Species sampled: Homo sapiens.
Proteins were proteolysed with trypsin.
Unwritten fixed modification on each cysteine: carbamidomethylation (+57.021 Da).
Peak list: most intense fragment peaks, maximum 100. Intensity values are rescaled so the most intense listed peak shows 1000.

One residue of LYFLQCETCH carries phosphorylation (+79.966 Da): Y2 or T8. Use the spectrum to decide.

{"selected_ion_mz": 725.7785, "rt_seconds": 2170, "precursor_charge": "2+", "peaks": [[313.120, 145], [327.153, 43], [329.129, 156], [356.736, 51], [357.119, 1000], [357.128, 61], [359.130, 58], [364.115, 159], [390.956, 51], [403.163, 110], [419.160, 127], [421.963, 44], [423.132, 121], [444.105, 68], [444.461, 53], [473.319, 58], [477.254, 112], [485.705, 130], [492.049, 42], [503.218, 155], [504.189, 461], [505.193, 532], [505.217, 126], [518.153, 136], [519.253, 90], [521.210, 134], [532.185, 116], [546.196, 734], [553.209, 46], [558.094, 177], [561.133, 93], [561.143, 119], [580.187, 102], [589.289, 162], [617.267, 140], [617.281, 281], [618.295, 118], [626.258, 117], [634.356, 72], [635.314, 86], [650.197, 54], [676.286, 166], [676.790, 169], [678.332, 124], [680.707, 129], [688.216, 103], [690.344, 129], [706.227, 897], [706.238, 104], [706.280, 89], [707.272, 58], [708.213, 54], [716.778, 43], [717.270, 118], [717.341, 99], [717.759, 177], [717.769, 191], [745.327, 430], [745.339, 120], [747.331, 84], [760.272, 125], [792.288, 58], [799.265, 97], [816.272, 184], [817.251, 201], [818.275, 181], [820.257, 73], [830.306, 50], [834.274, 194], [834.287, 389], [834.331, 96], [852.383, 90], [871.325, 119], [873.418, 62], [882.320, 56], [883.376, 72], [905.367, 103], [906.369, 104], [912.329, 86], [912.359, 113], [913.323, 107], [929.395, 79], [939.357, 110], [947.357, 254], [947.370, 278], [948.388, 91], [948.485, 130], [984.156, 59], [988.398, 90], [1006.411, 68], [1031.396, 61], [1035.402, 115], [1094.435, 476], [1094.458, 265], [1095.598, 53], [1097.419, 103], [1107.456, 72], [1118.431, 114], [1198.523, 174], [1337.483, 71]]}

Y2 accounts for b2 at 357.119, y4 at 546.196 and y5 at 706.227, which T8 cannot do. The modification is placed on Y2, which gives LY(+79.97)FLQCETCH.

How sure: high, 99%
Ion assignments:
a2	329.129
b2	357.119
b3	504.189
y4	546.196
b4	617.267
parent-H3PO4^2+	676.790
y5-H2O	688.216
y5	706.227
parent-H2O^2+	716.778
parent-NH3^2+	717.270
parent-NH3^2+ isotope	717.769
b5	745.327
y6-H2O	816.272
y6-NH3	817.251
y6	834.287
b6	905.367
b6 isotope	906.369
y7	947.370
y8	1094.435
b8-NH3	1118.431
y9	1337.483